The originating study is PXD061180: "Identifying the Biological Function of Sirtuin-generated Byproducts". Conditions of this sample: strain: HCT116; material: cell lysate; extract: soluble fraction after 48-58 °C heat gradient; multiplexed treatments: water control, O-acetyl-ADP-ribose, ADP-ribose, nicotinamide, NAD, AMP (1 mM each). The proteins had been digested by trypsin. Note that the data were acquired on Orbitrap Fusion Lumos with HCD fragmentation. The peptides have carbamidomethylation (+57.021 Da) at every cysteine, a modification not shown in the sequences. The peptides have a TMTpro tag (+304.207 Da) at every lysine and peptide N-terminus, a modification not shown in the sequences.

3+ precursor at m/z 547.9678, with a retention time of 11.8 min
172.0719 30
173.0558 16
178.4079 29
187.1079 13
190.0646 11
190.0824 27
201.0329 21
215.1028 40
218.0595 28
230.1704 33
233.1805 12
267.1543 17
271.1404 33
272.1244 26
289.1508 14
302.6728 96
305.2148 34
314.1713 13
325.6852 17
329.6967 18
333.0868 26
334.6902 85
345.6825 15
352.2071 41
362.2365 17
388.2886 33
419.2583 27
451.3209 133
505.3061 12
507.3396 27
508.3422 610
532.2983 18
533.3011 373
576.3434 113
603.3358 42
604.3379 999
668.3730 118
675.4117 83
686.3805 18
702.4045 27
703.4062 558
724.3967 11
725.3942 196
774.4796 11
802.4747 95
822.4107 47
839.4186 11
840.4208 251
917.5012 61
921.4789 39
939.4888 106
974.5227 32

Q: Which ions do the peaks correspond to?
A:
y1+: 451.3209
y2+: 508.3422
y3+: 668.3730
y3++: 334.6902
y4+: 725.3942
y5+: 840.4208
y6+: 939.4888
b1+: 362.2365
b2+: 419.2583
b3+: 533.3011
b4+: 604.3379
b5+: 703.4062
b6+: 802.4747
b7+: 917.5012
b8+: 974.5227
y5-H2O+: 822.4107
y6-H2O+: 921.4789
b5-NH3+: 686.3805
a3+: 505.3061
a4+: 576.3434
a5+: 675.4117
a6+: 774.4796
GN internal: 172.0719
DG internal: 173.0558
VD-CO internal: 187.1079
GC-CO internal: 190.0646
VD internal: 215.1028
GC internal: 218.0595
VDG internal: 272.1244
VVD internal: 314.1713
DGC internal: 333.0868
cleaved tag: 305.2148

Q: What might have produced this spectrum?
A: GGNAVVDGCGK, probability 99%

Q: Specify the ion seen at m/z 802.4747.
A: The signal at m/z 802.4747 is annotated b6+: the first 6 residues (GGNAVV), charge 1+.

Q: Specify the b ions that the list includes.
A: b1, b2, b3, b4, b5, b6, b7 and b8.

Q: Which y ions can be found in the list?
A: y1, y2, y3, y4, y5 and y6.